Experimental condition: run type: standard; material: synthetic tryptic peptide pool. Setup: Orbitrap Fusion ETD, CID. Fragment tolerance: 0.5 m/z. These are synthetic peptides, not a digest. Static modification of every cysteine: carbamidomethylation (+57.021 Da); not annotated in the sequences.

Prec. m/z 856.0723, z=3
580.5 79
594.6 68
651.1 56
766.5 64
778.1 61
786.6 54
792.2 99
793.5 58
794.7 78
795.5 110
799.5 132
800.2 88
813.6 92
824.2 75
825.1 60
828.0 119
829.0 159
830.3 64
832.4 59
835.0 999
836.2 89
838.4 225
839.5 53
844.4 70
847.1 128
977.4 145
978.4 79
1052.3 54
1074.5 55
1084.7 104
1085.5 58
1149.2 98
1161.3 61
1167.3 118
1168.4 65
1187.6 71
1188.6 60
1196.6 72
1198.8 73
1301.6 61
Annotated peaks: y6 (792.2) | y8 (1052.3) | y9 (1167.3) | y16²⁺ (977.4) | y18²⁺ (1084.7) | y19²⁺ (1149.2) | y20²⁺ (1198.8) | y20³⁺ (799.5) | b8 (832.4) | b10 (1074.5) | b11 (1187.6) | b21²⁺ (1196.6) | b15-H2O²⁺ (813.6) | y9 M+1 (1168.4) | b11 M+1 (1188.6)
First choice: AVVESQAFKNILVDEMDM[+15.9949]M[+15.9949]HAR (0.55); alternatively AVVESQAFKNILVDEM[+15.9949]DM[+15.9949]MHAR (0.25); alternatively AVVESQAFKNILVDEM[+15.9949]DMM[+15.9949]HAR (0.20)